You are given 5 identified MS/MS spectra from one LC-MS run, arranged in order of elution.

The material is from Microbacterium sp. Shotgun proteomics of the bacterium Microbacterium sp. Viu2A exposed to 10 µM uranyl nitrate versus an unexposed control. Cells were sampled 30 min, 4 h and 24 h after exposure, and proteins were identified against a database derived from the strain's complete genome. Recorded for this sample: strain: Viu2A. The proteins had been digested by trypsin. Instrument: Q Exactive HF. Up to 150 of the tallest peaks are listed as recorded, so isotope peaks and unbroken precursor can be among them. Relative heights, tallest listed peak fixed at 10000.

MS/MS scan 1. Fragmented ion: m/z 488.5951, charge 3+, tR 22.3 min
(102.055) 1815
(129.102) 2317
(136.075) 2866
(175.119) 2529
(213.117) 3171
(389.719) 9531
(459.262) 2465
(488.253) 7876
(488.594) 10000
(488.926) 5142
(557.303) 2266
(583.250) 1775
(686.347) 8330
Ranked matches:
- RTAVEEYRVQGR 0.90
Chemical formula: C61H102N22O20
Calculated mass: 1462.7641 Da
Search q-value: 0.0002
Source protein: DNA gyrase subunit A (gyrA, A0ACD4B600)
Location: 736-747
Observed mass: 1462.763 Da
Identified fragments:
immonium E	102.055
immonium Y	136.075
y1	175.119
y6^2+	389.719
y4	459.262
prec^3+	488.594
prec^3+ 13C	488.926
b5	557.303
b6	686.347

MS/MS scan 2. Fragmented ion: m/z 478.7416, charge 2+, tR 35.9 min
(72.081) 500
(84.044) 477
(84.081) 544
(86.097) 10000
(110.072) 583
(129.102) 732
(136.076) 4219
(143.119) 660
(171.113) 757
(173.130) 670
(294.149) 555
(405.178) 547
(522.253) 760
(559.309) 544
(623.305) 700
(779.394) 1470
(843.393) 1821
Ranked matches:
- IGYTVEM[Oxidation]K 0.99
Chemical formula: C42H69N9O14S
Calculated mass: 955.4685 Da
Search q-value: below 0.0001
Observed mass: 955.469 Da
Identified fragments:
immonium V	72.081
immonium E-H2O	84.044
immonium K-NH3	84.081
immonium L/I	86.097
y1-H2O	129.102
immonium Y	136.076
a2	143.119
b2	171.113
y2	294.149
y3-H2O	405.178
y4	522.253
y5-CH4SO	559.309
y5	623.305
y7-CH4SO	779.394
y7	843.393

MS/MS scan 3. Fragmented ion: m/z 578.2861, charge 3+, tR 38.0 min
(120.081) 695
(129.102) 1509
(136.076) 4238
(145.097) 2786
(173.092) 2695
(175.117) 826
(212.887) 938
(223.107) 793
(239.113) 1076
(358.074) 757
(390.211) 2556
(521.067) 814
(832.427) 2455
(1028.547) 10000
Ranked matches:
- ATYMTHPVSNQLSQR 0.90
Chemical formula: C73H117N23O24S
Calculated mass: 1731.8363 Da
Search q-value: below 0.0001
Observed mass: 1731.836 Da
Identified fragments:
immonium Y	136.076
a2	145.097
b2	173.092
y1	175.117
internal TH	239.113
y3	390.211
y7	832.427
y9	1028.547

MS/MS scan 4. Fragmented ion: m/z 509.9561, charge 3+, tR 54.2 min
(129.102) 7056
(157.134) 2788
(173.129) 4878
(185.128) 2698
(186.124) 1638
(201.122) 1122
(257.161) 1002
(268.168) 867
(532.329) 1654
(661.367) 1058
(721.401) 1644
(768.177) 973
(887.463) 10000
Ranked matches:
- LATVAGKPEEPIFR 0.90
Chemical formula: C70H114N18O20
Calculated mass: 1526.8457 Da
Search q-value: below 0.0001
Observed mass: 1526.846 Da
Identified fragments:
a2	157.134
internal TV-CO	173.129
b2	185.128
internal GK	186.124
internal TV	201.122
internal AGK	257.161
b3-H2O	268.168
y4	532.329
y5	661.367
y7	887.463

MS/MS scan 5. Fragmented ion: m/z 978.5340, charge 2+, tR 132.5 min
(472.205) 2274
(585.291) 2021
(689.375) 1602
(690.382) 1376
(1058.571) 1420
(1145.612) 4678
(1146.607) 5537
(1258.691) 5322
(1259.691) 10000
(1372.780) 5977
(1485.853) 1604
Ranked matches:
- LGDDALILSQQLGAWISR 0.90
Chemical formula: C87H142N24O27
Calculated mass: 1955.0476 Da
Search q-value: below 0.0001
Observed mass: 1955.053 Da
Identified fragments:
b5	472.205
b6	585.291
y6	689.375
y6 13C	690.382
y9	1058.571
y10	1145.612
y10 13C	1146.607
y11	1258.691